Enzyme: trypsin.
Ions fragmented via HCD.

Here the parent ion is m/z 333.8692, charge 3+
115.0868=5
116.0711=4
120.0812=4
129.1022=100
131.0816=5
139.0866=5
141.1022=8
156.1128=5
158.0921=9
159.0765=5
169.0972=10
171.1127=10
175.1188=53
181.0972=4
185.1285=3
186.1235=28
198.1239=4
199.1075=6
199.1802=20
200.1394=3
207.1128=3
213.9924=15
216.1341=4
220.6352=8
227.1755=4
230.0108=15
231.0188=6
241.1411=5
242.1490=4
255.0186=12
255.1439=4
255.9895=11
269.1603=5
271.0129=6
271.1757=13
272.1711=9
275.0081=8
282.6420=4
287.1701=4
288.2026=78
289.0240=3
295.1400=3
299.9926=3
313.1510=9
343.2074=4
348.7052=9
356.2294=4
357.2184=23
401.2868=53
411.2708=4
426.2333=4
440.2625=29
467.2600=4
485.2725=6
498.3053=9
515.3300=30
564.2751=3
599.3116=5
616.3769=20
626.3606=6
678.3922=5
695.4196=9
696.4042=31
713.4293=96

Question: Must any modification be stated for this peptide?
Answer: No modification to report.

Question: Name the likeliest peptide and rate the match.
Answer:
1. TGKPTNLLR (prob. 0.99)

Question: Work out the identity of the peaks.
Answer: y6 (713.43), y2 (288.20), y3 (401.29), y1 (175.12), y6-17 (696.40), y4 (515.33), internal GK (186.12), y6^2 (357.22), y5 (616.38), internal LL-28 (199.18), y2-17 (271.18), internal PT-28 (171.11), y1-17 (158.09), internal PTN (313.15), y6-17^2 (348.71), y6-18 (695.42), y4-17 (498.31), b5 (485.27), internal PT (199.11), b6 (599.31), b3-18 (269.16), a2 (131.08), b2 (159.08), internal PT-18 (181.10), internal LL (227.18), b3 (287.17), internal PTNL (426.23), b5-18 (467.26), internal PTN-18 (295.14)

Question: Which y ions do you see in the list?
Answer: y1, y2, y3, y4, y5 and y6.